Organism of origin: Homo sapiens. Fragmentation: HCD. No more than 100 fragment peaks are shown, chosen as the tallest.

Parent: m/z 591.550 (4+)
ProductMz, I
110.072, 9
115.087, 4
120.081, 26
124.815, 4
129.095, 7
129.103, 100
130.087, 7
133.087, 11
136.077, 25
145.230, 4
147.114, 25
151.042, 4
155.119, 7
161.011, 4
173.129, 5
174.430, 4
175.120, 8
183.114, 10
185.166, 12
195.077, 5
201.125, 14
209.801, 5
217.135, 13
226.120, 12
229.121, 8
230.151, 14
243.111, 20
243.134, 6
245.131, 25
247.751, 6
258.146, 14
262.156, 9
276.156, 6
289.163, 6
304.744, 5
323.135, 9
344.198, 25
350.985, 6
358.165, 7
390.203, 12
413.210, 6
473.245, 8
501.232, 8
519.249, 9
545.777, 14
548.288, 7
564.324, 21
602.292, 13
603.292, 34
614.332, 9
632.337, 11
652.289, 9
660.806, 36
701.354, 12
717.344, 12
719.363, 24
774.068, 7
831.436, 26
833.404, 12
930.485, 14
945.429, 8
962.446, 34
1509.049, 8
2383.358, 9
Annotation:
147.11	y1 +K
276.16	y2 +E
390.20	y3 +N
519.25	y4 +E
632.34	y5 +L
719.36	y6 +S
833.40	y7 +N
962.45	y8 +E
545.78	y9^2+ +K
603.29	y10^2+ +N[Deamidated]
660.81	y11^2+ +D
717.34	y12^2+ +I
230.15	b2 +TK
831.44	b7
930.49	b8 +V
129.10	y1-H2O
130.09	y1-NH3
258.15	y2-H2O
501.23	y4-H2O
701.35	y6-H2O
945.43	y8-NH3
652.29	y11-NH3^2+
173.13	int. SL-CO
183.11	int. SL-H2O
201.13	int. SL
217.14	int. PF-CO
229.12	int. VE
243.13	int. LE
245.13	int. PF
344.20	int. PFV
358.17	int. VEE
473.25	int. PFVE
120.08	immonium F
Interpretation: TKPFVEEVIDN[Deamidated]KENSLENEK
Posterior probability: 0.99
Mods: deamidation on N11
Chemical formula: C102H163N25O39
Source protein: Glomulin (GLMN, Q92990)
Location: 184-203
Organism: Homo sapiens
Neutral mass: 2362.171 Da
Order not fixed by the main ion series: T1-K2, P3-E7